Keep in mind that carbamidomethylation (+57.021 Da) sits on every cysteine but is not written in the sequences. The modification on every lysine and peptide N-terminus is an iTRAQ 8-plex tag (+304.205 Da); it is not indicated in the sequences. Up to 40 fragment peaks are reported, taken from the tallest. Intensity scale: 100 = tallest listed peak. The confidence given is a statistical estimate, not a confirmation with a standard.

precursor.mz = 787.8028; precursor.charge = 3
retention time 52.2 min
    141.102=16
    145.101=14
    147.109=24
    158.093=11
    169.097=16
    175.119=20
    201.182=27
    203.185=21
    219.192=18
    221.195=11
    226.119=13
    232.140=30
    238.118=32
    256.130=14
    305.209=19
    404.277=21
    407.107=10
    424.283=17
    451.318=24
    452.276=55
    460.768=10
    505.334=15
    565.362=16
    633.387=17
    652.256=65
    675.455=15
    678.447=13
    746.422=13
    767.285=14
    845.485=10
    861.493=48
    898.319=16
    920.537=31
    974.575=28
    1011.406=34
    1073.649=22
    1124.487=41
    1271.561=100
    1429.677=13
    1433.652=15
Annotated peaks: 451.32 y1, 920.54 y6, 460.77 y6^2, 505.33 b2, 633.39 b3, 861.49 b5, 974.58 b6, 1073.65 b7, 238.12 internal-PAS-H2O, 256.13 internal-PAS
Candidates, best first:
#1 SLQLDIVPASIPGSEVK, probability 0.90
Modifications: only the fixed ones
Monoisotopic mass: 2360.3776 Da
Precursor error: +3.8 ppm
Share of listed intensity explained: 25%
Order taken from the database: S1-L2, L4-D5, P8-I11, P12-V16

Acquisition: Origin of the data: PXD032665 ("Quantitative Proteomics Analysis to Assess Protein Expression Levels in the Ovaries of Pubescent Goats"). Taxonomy: Capra hircus. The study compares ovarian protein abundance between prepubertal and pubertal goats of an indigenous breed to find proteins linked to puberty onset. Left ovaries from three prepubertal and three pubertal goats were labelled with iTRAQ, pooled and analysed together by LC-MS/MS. The sample was digested using trypsin. What were the spectra measured on? Q Exactive HF.